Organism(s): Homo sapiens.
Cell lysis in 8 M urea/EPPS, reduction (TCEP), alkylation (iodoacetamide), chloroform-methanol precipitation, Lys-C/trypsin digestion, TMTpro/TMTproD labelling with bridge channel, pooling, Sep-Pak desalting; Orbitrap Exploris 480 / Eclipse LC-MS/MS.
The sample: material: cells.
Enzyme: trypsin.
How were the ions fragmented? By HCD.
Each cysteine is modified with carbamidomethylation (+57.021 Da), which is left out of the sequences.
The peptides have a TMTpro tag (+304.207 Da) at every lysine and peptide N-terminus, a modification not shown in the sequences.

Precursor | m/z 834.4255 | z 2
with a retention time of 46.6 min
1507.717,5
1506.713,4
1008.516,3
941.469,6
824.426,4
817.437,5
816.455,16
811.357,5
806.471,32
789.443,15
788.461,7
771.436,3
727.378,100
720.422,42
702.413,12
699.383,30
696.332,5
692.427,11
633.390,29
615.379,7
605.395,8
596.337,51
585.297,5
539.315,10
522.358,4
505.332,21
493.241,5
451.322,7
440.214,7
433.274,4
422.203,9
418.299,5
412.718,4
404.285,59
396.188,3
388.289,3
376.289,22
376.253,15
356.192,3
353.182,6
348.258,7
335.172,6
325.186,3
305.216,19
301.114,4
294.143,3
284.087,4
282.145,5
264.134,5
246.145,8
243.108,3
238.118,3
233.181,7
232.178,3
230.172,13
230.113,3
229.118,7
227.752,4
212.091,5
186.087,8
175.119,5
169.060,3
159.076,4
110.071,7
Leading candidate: AYGMPPSASAGQNL, probability 0.99
PTMs: only the fixed ones; Molecular formula: C66[13C]7H115N17[15N]2O23S; Error: +3.3 ppm; Intensity explained: 40%; Bond coverage: 7 of 13; From protein: Adenosine deaminase (ADA, P00813); Organism: Homo sapiens; Observed mass: 1666.836 Da; Order not fixed by the main ion series: P6-S7, A8-Q12, N13-L14
Fragment assignments:
229.118	y2-NH3
230.113	int. ASA
246.145	y2
264.134	int. PPS-H2O
282.145	int. PPS
305.216	tag ion
348.258	a1
353.182	int. PPSA
356.192	y3-H2O
376.253	b1
440.214	int. PPSAS
539.315	b2
596.337	b3
699.383	a4
727.378	b4
824.426	b5
941.469	y10
1008.516	b7